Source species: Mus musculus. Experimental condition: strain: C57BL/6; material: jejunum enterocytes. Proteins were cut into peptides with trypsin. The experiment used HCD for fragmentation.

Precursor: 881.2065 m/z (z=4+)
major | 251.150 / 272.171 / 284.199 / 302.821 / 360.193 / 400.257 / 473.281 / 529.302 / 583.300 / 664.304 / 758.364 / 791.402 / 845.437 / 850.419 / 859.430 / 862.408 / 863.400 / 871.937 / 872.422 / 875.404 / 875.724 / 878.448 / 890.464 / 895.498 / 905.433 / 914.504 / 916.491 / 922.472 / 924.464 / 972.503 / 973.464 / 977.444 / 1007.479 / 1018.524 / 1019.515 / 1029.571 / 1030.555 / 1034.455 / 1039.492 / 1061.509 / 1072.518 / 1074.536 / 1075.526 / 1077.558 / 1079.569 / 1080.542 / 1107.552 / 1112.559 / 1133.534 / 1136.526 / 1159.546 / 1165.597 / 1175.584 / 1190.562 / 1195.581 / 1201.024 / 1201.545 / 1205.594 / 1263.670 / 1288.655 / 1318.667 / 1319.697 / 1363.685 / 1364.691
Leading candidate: HLVDPIDDIFLAAQKIPGISSTGVGDGGNELGMGK, 90%
Mass error: +2.8 ppm
Matched intensity: 19%
Protein match: D-glutamate cyclase, mitochondrial (Dglucy, Q8BH86)
Residues: 456-490
Organism: Mus musculus
Precursor neutral mass: 3520.797 Da
Marked peaks:
| m/z | ion |
|---|---|
| 251.150 | b2 |
| 583.300 | b10 2+ |
| 862.408 | y9 |
| 895.498 | b16 2+ |
| 905.433 | b8 |
| 977.444 | y10 |
| 1018.524 | b9 |
| 1034.455 | y11 |
| 1133.534 | y12 |
| 1165.597 | b10 |
| 1190.562 | y13 |